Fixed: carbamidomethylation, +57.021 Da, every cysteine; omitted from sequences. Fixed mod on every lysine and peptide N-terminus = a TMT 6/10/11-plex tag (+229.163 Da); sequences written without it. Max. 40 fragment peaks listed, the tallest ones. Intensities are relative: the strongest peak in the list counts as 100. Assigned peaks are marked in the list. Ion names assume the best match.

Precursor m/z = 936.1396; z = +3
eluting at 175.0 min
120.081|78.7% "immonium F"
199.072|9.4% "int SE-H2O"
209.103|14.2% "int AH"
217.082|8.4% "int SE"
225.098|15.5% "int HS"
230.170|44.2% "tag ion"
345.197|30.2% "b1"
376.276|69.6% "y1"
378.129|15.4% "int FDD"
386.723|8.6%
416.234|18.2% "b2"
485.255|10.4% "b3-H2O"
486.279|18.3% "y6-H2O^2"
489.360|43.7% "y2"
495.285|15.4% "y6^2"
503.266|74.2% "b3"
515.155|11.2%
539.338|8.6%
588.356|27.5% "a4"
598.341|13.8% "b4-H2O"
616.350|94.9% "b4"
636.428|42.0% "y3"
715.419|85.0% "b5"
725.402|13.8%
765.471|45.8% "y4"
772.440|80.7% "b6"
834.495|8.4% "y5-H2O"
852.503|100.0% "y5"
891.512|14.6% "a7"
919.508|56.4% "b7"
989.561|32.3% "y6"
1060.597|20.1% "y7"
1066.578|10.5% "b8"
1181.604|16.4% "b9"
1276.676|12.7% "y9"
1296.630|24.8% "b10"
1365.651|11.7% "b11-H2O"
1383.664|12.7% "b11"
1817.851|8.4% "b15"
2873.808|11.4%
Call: DASIVGFFDDSFSEAHSEFLK
Match probability: 99%
Competing matches: none
Molecular formula: C123[13C]8H190N26[15N]2O40; Theoretical neutral mass: 2805.3903 Da; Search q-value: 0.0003; From protein: Protein disulfide-isomerase A3 (PDIA3, P30101); Position in protein: 153-173; Species: Homo sapiens

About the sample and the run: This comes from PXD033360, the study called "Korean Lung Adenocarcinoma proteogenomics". Sample species: Homo sapiens. Recorded for this sample: material: lung tissue; clinical group: never-smoker lung adenocarcinoma without EGFR or ALK alteration; extract: tryptic peptides, high-pH reversed-phase fraction, global proteome; fraction: 11. Proteins were cut into peptides with trypsin. MS instrument: Q Exactive | fragmentation: HCD.